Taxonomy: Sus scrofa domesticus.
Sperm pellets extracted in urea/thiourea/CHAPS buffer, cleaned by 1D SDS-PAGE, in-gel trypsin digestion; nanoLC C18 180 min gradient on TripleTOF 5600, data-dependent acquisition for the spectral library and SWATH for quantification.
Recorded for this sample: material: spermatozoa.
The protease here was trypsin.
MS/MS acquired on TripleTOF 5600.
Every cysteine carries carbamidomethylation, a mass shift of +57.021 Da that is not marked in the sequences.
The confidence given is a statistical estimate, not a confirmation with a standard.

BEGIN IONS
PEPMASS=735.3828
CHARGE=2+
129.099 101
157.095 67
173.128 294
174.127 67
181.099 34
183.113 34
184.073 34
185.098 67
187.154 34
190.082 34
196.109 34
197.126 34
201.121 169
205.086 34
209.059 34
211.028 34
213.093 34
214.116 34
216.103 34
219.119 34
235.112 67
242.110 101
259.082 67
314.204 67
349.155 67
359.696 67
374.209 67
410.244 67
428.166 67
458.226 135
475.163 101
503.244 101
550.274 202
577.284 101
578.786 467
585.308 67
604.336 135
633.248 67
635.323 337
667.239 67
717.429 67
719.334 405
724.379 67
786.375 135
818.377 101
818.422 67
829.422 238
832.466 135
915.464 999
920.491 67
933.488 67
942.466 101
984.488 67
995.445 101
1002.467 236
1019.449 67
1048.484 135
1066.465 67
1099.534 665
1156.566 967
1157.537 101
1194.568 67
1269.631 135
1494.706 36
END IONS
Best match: SLLGPSPVSEEAQR
How sure: secure
Mods: none
Elemental formula: C62H104N18O23
Calculated monoisotopic mass: 1468.7522 Da
Share of listed intensity explained: 60%
Measured neutral mass: 1468.751 Da
Order not shown by the fragments: S1-L2, P7-V8, S9-E11, A12-R14
Fragment annotation: 173.128 [a2]; 183.113 [b2-H2O]; 197.126 [int(PV)]; 201.121 [b2]; 314.204 [b3]; 374.209 [y3]; 458.226 [y8++]; 550.274 [y10++]; 578.786 [y11++]; 635.323 [y12++]; 719.334 [y6]; 915.464 [y8]; 984.488 [y9-H2O]; 1002.467 [y9]; 1099.534 [y10]; 1156.566 [y11]; 1269.631 [y12]